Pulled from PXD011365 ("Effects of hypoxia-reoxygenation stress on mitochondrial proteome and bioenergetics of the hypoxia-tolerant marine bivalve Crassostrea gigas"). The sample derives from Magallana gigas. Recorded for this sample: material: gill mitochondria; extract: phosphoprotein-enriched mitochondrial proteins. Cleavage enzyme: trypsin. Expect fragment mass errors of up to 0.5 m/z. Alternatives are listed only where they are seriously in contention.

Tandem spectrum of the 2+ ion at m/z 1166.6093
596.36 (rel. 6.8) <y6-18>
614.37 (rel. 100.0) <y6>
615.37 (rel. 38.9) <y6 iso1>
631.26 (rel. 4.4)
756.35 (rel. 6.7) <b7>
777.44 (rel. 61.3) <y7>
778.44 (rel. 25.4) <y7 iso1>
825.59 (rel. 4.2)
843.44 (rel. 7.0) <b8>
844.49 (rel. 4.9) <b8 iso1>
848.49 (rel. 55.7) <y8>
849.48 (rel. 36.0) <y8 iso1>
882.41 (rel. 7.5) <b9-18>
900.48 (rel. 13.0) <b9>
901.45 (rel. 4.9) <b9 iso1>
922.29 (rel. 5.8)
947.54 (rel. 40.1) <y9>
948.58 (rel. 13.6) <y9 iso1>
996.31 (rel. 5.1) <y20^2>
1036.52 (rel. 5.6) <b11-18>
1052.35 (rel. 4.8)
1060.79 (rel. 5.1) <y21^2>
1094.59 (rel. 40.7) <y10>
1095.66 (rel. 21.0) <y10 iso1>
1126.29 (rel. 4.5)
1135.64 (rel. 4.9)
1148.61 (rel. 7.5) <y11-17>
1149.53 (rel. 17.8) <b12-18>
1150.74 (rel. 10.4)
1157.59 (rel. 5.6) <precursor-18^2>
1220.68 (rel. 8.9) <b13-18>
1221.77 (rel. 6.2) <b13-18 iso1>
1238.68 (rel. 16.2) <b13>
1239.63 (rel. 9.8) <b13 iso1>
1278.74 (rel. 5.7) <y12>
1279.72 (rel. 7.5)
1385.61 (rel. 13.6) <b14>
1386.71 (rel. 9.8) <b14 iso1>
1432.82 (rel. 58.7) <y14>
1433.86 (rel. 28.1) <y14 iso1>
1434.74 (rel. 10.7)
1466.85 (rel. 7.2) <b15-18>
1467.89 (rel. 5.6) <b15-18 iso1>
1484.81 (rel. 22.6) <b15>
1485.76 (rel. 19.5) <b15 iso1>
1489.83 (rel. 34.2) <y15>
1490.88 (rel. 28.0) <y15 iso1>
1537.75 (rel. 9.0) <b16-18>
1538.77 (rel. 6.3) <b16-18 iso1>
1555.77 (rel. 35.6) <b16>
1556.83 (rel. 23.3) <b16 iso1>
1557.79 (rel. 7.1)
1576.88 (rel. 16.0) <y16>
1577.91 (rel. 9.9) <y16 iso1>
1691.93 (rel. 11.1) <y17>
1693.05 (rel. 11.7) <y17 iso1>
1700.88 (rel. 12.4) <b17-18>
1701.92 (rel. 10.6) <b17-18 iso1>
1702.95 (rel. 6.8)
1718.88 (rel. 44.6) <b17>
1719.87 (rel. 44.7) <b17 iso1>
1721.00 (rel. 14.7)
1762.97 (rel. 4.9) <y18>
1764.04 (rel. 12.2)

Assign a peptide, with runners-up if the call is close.
#1 LVEEVADSGPGLAFVAYPEGIAK, near certain

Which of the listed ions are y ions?
y6, y7, y8, y9, y10, y12, y14, y15, y16, y17, y18, y20 and y21.

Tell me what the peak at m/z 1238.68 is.
m/z 1238.68 is due to b13, that is, the first 13 residues (LVEEVADSGPGLA), charge 1+.

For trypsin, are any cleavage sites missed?
Count: 0.